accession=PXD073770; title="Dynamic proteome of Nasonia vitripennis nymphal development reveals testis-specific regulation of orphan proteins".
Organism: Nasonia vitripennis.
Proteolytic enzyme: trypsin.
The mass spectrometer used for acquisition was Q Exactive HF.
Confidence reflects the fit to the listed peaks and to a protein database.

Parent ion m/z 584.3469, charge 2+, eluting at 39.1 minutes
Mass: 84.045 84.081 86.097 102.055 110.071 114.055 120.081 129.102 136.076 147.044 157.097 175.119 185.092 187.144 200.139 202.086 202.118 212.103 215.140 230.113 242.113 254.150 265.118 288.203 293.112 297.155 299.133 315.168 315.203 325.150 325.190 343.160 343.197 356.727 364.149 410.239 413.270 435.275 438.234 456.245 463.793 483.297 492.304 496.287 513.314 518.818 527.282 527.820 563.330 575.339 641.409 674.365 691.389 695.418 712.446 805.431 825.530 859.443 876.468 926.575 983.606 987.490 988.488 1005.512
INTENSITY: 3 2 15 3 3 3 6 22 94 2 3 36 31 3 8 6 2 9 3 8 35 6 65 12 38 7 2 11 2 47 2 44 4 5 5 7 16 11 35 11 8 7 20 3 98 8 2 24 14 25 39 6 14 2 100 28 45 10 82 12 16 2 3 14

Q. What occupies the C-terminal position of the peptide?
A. R = arginine.

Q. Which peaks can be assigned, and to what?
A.
- 84.05: imm. Q-NH3
- 84.08: imm. K-NH3
- 86.10: imm. L/I
- 114.06: b1
- 157.10: a2
- 175.12: y1
- 185.09: b2
- 187.14: internal TI-CO
- 200.14: internal AK
- 212.10: internal AGT-H2O
- 215.14: internal TI
- 230.11: internal AGT
- 242.11: b3
- 288.20: y2
- 315.17: a4
- 325.15: b4-H2O
- 343.16: b4
- 343.20: internal AGTI
- 356.73: y6^2
- 413.27: y7^2
- 438.23: b5-H2O
- 456.25: b5
- 463.79: y8^2
- 483.30: y9-H2O^2
- 492.30: y9^2
- 496.29: y4-NH3
- 513.31: y4
- 518.82: y10-H2O^2
- 527.28: b6
- 527.82: y10^2
- 575.34: p-H2O^2
- 641.41: y5
- 695.42: y6-NH3
- 712.45: y6
- 825.53: y7
- 926.58: y8
- 983.61: y9

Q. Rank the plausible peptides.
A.
1. [Acetyl]-AAGTIAKPQLR [very strong, 99%]

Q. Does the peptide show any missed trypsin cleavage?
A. Zero.

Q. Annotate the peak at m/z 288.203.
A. The identity of the m/z 288.203 peak is y2: the last 2 residues (LR), charge 1+.

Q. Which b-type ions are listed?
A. b1, b2, b3, b4, b5 and b6.